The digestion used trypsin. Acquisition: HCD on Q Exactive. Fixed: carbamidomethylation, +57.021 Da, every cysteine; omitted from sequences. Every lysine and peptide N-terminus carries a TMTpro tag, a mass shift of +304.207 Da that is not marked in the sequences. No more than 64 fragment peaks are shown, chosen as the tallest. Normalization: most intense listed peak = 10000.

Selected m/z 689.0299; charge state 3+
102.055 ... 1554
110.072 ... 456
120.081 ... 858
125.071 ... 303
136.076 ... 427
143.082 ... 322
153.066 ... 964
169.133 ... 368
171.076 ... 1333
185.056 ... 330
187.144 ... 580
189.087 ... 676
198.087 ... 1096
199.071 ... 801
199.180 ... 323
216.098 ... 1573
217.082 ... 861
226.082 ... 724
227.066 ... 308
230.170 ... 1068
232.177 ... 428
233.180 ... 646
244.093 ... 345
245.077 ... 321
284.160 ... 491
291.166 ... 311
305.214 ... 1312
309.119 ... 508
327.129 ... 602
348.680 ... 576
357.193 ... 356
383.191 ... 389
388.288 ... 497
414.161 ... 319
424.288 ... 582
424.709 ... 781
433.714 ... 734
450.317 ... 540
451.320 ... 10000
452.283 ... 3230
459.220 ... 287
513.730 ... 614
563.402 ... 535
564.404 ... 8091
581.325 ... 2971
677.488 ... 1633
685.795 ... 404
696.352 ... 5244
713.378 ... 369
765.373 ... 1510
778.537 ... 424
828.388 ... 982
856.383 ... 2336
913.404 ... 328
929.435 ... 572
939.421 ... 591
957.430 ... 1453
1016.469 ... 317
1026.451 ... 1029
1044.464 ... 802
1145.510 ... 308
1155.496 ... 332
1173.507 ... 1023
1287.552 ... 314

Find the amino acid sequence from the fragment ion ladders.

Precursor neutral mass is 2064.068 Da (m/z 689.0299, charge state 3+).

From the C-terminus, the y series, with water plus one proton (19.018) as its origin:
y1 451.320: +432.302 = K(+304.21)
y2 564.404: +113.084 = L/I
y3 677.488: +113.084 = L/I
y4 778.537: +101.049 = T
From the last y ion to the whole peptide (MH+): 1286.54 = an unresolved gap

The b-ion series, read from the N-terminus, with a start of 1.007 (one proton):
b1 452.283: +451.276 = F with the terminal +304.21
b2 581.325: +129.042 = E
b3 696.352: +115.027 = D
b4 856.383: +160.031 = C(+57.02)
b5 957.430: +101.047 = T
b6 1044.464: +87.034 = S
b7 1173.507: +129.043 = E
b8 1287.552: +114.045 = N

The sequence assigned to this spectrum is FEDCTSENTLIK, and its computed mass is 2064.069 Da. The steps do not tell L from I, so the letters chosen there are not shown by the ladders.

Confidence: 99%
Marked peaks:
m/z 451.320: y1
m/z 564.404: y2
m/z 677.488: y3
m/z 778.537: y4
m/z 452.283: b1
m/z 581.325: b2
m/z 696.352: b3
m/z 856.383: b4
m/z 957.430: b5
m/z 1044.464: b6
m/z 1173.507: b7
m/z 1287.552: b8
m/z 939.421: b5-H2O
m/z 1026.451: b6-H2O
m/z 1155.496: b7-H2O
m/z 424.288: a1
m/z 828.388: a4
m/z 929.435: a5
m/z 1016.469: a6
m/z 1145.510: a7
m/z 171.076: internal-TS-H2O
m/z 189.087: internal-TS
m/z 198.087: internal-NT-H2O
m/z 199.071: internal-SE-H2O
m/z 216.098: internal-NT
m/z 217.082: internal-SE
m/z 226.082: internal-EN-H2O
m/z 227.066: internal-ED-H2O
m/z 244.093: internal-EN
m/z 245.077: internal-ED
m/z 102.055: imm E
m/z 120.081: imm F
m/z 305.214: tag ion